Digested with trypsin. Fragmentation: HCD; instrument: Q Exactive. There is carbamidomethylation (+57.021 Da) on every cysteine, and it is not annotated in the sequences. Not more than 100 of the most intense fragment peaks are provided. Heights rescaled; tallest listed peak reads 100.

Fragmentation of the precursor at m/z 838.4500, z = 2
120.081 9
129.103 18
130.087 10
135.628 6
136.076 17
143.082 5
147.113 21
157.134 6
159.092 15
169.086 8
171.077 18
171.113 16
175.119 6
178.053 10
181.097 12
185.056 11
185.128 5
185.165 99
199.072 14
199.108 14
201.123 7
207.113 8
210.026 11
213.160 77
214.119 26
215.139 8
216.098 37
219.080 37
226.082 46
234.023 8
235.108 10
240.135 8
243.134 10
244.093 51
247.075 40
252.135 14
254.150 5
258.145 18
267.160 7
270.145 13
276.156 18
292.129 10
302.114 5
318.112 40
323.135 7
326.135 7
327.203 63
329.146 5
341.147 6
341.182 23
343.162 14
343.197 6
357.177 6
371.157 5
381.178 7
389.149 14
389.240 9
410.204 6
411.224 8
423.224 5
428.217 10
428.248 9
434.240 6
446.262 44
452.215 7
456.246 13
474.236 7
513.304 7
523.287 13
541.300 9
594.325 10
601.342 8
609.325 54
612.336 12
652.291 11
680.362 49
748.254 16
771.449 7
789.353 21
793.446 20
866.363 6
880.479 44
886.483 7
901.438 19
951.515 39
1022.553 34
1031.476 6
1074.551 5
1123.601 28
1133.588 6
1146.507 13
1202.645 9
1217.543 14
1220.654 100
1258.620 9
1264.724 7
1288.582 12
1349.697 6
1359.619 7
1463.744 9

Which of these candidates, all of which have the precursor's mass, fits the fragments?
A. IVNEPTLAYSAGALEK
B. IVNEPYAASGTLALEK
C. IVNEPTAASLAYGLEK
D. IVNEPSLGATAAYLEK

Choose C, IVNEPTAASLAYGLEK. Compare the matched b and y ions: 11 for A, 10 for B, 17 for C and 10 for D.

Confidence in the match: confident
Marked peaks: 129.103 is y1-H2O, 130.087 is y1-NH3, 136.076 is imm(Y), 143.082 is AA internal, 147.113 is y1, 157.134 is LA-CO internal, 171.113 is GL internal, 181.097 is PT-H2O internal, 185.128 is LA internal, 185.165 is a2, 199.108 is PT internal, 201.123 is SL internal, 207.113 is AY-CO internal, 213.160 is b2, 214.119 is VN internal, 215.139 is LE-CO internal, 216.098 is NE-CO internal, 226.082 is NE-H2O internal, 235.108 is AY internal, 243.134 is LE internal, 244.093 is NE internal, 252.135 is PTA-H2O internal, 258.145 is y2-H2O, 270.145 is PTA internal, 276.156 is y2, 292.129 is AYG internal, 323.135 is NEP-H2O internal, 327.203 is b3, 341.147 is NEP internal, 341.182 is PTAA internal, 343.162 is VNE internal, 343.197 is AASL internal, 389.240 is y3, 428.217 is PTAAS internal, 428.248 is y4-H2O, 446.262 is y4, 456.246 is b4, 541.300 is PTAASL internal, 609.325 is y5, 680.362 is y6, 793.446 is y7, 880.479 is y8, 951.515 is y9, 1022.553 is y10, 1123.601 is y11, 1202.645 is y12-H2O, 1220.654 is y12, 1349.697 is y13, 1463.744 is y14
Probable co-eluting peptide: DMAAAADELHNDFEK/2 at m/z 838.87, with 247.075 is b2, 318.112 is b3, 389.149 is b4, 423.224 is y3, 652.291 is y5, 789.353 is y6, 1031.476 is y8, 1146.507 is y9, 1217.543 is y10, 1288.582 is y11, 1359.619 is y12